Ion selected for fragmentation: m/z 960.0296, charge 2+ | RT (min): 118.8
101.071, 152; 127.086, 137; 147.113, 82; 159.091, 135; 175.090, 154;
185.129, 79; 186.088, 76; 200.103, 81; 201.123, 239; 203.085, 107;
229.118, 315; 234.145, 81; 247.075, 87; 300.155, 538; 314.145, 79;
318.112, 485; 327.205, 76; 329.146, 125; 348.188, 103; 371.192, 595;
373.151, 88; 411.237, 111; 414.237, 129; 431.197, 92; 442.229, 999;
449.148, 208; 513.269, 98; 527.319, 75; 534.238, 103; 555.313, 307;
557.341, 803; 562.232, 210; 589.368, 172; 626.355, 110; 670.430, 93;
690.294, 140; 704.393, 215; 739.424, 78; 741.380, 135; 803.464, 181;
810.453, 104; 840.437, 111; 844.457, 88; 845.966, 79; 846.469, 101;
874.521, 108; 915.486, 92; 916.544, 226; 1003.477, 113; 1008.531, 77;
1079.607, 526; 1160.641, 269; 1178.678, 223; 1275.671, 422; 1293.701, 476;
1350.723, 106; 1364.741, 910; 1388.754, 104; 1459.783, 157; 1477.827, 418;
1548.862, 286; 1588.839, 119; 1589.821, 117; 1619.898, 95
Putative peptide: DIAAAIADVYLVDKLNSK, probability 0.99
PTMs: none
Calculated monoisotopic mass: 1918.0411 Da
Precursor error: +1.8 ppm
Observed mass: 1918.045 Da
Annotation: 147.11 = y1, 185.13 = internal IA, 201.12 = a2, 229.12 = b2, 234.15 = y2, 300.16 = b3, 327.21 = internal IAAA, 348.19 = y3, 371.19 = b4, 414.24 = a5, 442.23 = b5, 527.32 = a6, 555.31 = b6, 589.37 = y5, 626.36 = b7, 704.39 = y6, 741.38 = b8, 803.46 = y7, 810.45 = y15++, 845.97 = y16++, 846.47 = y16++ M+1, 916.54 = y8, 1079.61 = y9, 1178.68 = y10, 1293.70 = y11, 1364.74 = y12, 1477.83 = y13, 1548.86 = y14, 1619.90 = y15

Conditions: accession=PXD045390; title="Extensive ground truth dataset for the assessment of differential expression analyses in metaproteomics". The digestion used trypsin. The mass spectrometer used was Orbitrap Exploris 480, with HCD as the fragmentation method.